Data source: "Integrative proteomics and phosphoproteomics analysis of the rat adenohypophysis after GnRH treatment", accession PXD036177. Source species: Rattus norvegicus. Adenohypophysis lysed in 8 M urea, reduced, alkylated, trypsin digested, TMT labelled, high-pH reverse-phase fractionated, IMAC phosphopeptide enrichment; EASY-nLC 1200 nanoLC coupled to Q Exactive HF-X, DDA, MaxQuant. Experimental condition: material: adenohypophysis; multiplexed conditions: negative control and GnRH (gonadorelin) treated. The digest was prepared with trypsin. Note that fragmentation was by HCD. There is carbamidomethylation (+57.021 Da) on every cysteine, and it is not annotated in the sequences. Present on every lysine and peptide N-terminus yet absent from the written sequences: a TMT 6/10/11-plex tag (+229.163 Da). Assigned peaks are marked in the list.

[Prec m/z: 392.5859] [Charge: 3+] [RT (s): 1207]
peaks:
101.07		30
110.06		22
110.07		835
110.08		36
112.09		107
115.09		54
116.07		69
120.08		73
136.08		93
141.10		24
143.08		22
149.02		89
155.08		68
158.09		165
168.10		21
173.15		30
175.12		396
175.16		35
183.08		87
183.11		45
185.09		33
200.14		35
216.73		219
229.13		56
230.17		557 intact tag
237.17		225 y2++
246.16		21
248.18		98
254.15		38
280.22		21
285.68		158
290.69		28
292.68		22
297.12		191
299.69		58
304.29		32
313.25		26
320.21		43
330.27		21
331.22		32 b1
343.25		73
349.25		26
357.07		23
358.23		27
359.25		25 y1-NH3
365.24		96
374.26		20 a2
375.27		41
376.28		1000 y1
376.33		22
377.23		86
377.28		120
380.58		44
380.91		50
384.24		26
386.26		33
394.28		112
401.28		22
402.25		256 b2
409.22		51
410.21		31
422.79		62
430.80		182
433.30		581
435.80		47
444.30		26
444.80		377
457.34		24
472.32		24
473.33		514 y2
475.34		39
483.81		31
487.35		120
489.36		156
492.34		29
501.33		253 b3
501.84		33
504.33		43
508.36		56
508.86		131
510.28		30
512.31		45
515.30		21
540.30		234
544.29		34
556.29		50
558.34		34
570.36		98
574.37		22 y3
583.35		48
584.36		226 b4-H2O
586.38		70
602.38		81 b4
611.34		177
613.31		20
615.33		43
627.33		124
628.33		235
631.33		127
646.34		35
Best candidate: TAVTTPK (good)
PTMs: only the fixed ones; Formula: C47[13C]8H96N10[15N]2O15; Error: +2.7 ppm; Intensity explained: 30%; Protein match: Active breakpoint cluster region-related protein (Abr, A0A0G2JTR4); Neutral mass: 1174.736 Da; Residues the ladder does not order: none